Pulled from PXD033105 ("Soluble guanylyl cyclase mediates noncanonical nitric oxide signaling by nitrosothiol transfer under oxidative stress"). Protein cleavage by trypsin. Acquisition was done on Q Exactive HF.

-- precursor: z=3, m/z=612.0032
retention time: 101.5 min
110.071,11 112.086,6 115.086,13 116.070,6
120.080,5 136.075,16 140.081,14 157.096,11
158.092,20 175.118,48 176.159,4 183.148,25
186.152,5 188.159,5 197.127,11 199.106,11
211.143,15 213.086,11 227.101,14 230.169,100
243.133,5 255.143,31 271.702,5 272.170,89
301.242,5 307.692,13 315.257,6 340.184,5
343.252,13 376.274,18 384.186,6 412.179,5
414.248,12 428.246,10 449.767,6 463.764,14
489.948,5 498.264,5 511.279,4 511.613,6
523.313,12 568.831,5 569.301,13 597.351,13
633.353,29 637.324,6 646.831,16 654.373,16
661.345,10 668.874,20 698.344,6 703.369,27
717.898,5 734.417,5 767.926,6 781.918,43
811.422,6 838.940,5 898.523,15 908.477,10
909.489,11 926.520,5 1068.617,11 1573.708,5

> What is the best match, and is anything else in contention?
(+229.16)-LRDGPSAPLEAPEPR
Chance of being right: 0.99

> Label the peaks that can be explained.
112.086: imm R-NH3
158.092: y1-NH3
175.118: y1
183.148: int(PL-CO)
199.106: int(PE-CO)
211.143: int(PL)
227.101: int(PE)
230.169: cleaved tag
243.133: int(LE)
255.143: y2-NH3
272.170: y2
307.692: b3 2+
315.257: a1
340.184: int(PLE)
343.252: b1
384.186: y3-NH3
428.246: b6 2+
463.764: b7 2+
498.264: y4
568.831: b9 2+
569.301: y5
597.351: b3-NH3
633.353: b10 2+
654.373: b4-NH3
668.874: b11 2+
698.344: y6
781.918: b13 2+
811.422: y7
898.523: a7
908.477: y8
909.489: b7-NH3
926.520: b7

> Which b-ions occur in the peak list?
b1, b3, b6, b7, b9, b10, b11 and b13.